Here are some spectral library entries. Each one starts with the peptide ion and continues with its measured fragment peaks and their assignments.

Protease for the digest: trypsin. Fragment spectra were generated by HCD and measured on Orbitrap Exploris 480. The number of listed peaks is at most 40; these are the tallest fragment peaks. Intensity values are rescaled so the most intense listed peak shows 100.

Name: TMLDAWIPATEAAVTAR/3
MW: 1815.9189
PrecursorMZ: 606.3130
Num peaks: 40
102.055 4 imm E
120.081 6
141.102 62
157.097 6
159.092 7 imm W
169.097 61
205.101 11 a2
233.095 7 b2
244.165 9
284.124 54
301.187 18
327.166 8
347.203 5 y3
355.161 39
373.151 3
400.255 36
410.204 10
446.274 6 y4
484.761 4 y10-18^2
486.199 19
493.766 7 y10^2
515.285 11
517.309 10 y5
585.264 12
588.348 12 y6
628.366 33
700.310 4 b6-18
717.390 8 y7
718.309 6
727.435 50
813.383 13
818.437 12 y8
831.411 4 b7
858.475 50
889.472 5 y9
929.511 34
968.517 6 y10-18
986.525 19 y10
1044.539 100
1115.576 61
Confidence: secure, 99%

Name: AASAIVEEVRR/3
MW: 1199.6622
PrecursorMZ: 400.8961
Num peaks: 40
115.087 17 a2
120.081 16
126.055 5
129.102 9
131.081 4
136.076 15
143.081 12 b2
147.112 5
157.133 15
175.119 13 y1
183.149 44
185.128 6
193.097 7
211.144 27
283.142 4 b4-18
288.202 5
294.148 4
296.161 6
312.689 5
344.688 62 y5^2
359.240 4
391.734 5
394.223 4 y6^2
409.228 6
445.208 4
450.766 5 y7^2
472.285 6
488.283 8
489.280 7
527.318 24
529.802 15 y9^2
573.305 4
580.267 6
591.316 100
601.356 6
615.294 5
617.327 8
624.373 4
671.348 4 y5-17
688.368 18 y5
Confidence: secure, 99%

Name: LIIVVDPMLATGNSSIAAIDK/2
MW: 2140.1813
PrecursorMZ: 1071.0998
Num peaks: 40
136.076 13
199.181 32 a2
213.159 31 int(IV)
227.175 87 b2
243.144 18
326.172 20
326.243 19 int(IIV)
340.259 91 b3
411.332 17 a4
425.311 22 int(IIVV)
427.257 19 int(IVVD)
439.253 18
439.327 66 b4
517.299 14 y5
538.395 16 b5
552.342 23
614.366 16
653.426 15 b6
683.379 15
733.351 20
896.409 15
975.512 24 y10
983.437 35
991.557 19
1076.564 28 y11
1096.533 18
1147.594 46 y12
1149.582 11
1163.597 13
1167.550 14
1195.593 12
1260.680 18 y13
1409.705 12
1460.724 70
1488.770 100 y15
1591.772 15
1603.804 59 y16
1604.785 51
1702.884 28 y17
1704.854 19
Confidence: secure, 99%